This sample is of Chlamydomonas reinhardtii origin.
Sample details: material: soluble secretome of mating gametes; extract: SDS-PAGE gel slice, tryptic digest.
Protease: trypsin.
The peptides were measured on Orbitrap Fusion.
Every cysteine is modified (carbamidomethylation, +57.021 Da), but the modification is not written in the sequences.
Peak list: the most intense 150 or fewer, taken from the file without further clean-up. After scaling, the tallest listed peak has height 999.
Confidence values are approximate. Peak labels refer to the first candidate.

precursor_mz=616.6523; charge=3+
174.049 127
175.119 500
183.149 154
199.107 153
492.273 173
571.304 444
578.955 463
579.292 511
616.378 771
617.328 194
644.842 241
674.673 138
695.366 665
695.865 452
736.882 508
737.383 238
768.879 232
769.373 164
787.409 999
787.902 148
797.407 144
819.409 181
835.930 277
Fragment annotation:
175.119 y1
183.149 a2
199.107 int. PT
492.273 y8++
571.304 y10++
578.955 y15+++
579.292 y15+++ M+1
644.842 y11++
695.366 y12++
695.865 y12++ M+1
736.882 y13-CH4SO++
737.383 y13-CH4SO++ M+1
768.879 y13++
787.409 y14-CH4SO++
819.409 y14++
Match: IPTM(ox)TFGTPQQDALRR
Confidence in the match: 90%
Next best: none close
PTMs: oxidation on M4; Precursor mass error: -0.5 ppm; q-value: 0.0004; Protein: Poly A polymerase head domain-containing protein (CHLRE_17g726100v5, A0A2K3CQM2); Protein positions: 235-250; Precursor neutral mass: 1846.935 Da